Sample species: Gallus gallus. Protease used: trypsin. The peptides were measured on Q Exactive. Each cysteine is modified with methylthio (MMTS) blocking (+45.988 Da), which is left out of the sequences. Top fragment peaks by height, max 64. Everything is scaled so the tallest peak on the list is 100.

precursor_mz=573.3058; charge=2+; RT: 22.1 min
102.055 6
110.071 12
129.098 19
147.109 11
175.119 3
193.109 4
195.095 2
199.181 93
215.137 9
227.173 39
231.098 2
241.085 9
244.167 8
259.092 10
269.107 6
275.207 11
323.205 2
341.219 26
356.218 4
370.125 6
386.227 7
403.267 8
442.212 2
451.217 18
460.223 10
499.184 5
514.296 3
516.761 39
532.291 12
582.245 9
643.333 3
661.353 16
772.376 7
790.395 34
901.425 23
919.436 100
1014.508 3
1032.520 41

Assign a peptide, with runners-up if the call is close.
ILEEEEQKK
ID confidence: 0.99

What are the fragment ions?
[(102.055, "immonium E"), (199.181, "a2"), (227.173, "b2"), (231.098, "int EE-CO"), (259.092, "int EE"), (275.207, "y2"), (356.218, "b3"), (403.267, "y3"), (451.217, "y7-H2O++"), (460.223, "y7++"), (514.296, "y4-H2O"), (516.761, "y8++"), (661.353, "y5"), (772.376, "y6-H2O"), (790.395, "y6"), (901.425, "y7-H2O"), (919.436, "y7"), (1014.508, "y8-H2O"), (1032.520, "y8")]

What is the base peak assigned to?
At m/z 919.436 the ion is y7, which denotes the last 7 residues (EEEEQKK), charge 1+.

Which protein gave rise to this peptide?
Caldesmon (CALD1, P12957), residues 537 to 545.

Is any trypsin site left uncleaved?
n = 1; after K8.

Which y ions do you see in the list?
y2, y3, y5, y6, y7 and y8.